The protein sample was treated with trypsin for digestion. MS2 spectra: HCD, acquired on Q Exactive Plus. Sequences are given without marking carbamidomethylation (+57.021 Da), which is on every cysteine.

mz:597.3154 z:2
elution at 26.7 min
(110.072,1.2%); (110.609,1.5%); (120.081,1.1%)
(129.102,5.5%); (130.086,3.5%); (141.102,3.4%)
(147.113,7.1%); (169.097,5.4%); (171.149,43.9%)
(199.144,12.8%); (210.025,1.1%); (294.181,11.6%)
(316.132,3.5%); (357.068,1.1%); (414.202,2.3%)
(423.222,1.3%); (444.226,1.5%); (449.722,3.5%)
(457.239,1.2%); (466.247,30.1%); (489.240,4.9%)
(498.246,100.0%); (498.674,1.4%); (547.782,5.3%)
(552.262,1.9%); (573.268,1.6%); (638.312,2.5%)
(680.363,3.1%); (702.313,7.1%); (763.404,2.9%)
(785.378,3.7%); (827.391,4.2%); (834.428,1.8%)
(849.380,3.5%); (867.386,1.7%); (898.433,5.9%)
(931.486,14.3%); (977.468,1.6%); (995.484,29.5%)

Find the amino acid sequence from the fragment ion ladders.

The precursor appears at m/z 597.3154 with charge 2+; its neutral mass is 1192.616 Da.

y series, C-terminal end first, starting from the mass of water plus a proton (19.018):
y1 147.113: +128.095 = K
y2 294.181: +147.068 = F
y3 423.222: +129.041 = E
y4 552.262: +129.040 = E
y5 680.363: +128.101 = K
y6 827.391: +147.028 = M(+15.99)
y7 898.433: +71.042 = A
y8 995.484: +97.051 = P
Gap from the last y ion to MH+: 198.14 = perhaps V + V

Putting the steps together: [gap 198.14]PAM[Oxidation]KEEFK. This is not a full sequence.

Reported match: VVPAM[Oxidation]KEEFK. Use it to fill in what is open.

198.14 = VV (calculated 198.137)
Its calculated mass is 1192.616 Da, and the precursor gives 1192.616.

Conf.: 0.99
Ion assignments: imm(F) = 120.081, y1-H2O = 129.102, y1-NH3 = 130.086, PA-CO internal = 141.102, y1 = 147.113, PA internal = 169.097, a2 = 171.149, b2 = 199.144, y2 = 294.181, PAM[Oxidation] internal = 316.132, y6^2 = 414.202, y3 = 423.222, PAM[Oxidation]K internal = 444.226, y7^2 = 449.722, y8-CH4SO^2 = 466.247, y8-H2O^2 = 489.240, y8^2 = 498.246, y9^2 = 547.782, y4 = 552.262, PAM[Oxidation]KE internal = 573.268, y5 = 680.363, PAM[Oxidation]KEE internal = 702.313, y6 = 827.391, y7-CH4SO = 834.428, y7 = 898.433, y8-CH4SO = 931.486, y8-H2O = 977.468, y8 = 995.484